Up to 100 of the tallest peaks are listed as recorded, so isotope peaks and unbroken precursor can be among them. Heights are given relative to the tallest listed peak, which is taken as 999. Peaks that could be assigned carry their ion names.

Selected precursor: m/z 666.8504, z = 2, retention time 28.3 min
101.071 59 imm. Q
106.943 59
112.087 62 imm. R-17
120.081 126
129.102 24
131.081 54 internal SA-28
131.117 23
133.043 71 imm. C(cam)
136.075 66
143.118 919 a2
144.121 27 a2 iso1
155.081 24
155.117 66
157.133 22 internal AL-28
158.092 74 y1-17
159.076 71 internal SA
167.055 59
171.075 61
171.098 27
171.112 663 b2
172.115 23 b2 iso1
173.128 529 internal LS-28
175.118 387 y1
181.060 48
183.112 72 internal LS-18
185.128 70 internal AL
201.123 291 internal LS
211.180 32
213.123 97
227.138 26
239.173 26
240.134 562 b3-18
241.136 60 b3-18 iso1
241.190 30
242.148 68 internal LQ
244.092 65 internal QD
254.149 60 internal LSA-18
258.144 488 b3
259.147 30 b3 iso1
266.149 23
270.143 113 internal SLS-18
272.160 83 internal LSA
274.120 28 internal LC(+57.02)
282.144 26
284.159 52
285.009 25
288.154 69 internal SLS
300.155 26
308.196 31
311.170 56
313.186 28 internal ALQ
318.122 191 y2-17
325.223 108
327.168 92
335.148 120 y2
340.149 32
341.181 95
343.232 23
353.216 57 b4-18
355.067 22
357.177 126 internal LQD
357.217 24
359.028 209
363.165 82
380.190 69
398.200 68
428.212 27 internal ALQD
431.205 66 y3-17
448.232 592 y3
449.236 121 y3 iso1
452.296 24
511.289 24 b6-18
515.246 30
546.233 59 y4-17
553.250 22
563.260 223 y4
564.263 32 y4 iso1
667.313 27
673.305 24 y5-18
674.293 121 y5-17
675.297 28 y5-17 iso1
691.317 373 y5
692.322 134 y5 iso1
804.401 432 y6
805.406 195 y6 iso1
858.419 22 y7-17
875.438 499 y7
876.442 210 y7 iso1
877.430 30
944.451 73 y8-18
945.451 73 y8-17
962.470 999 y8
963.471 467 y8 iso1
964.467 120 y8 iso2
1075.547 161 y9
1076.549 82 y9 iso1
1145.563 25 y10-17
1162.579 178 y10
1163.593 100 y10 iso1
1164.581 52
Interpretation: GLSLSALQDLC(+57.02)R [99%]
Molecular formula: C55H97N17O19S | Calculated monoisotopic mass: 1331.6867 Da | Mass error: -0.4 ppm | Intensity explained: 84% | Bond coverage: 10 of 11 | Species: Homo sapiens | Residues the ladder does not order: G1-L2

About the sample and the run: The biological source of the sample is Homo sapiens. Experimental condition: material: normal palmar fascia explant tissue; clinical group: normal (carpal tunnel surgery control). The protease used was trypsin. Acquisition instrument: Q Exactive.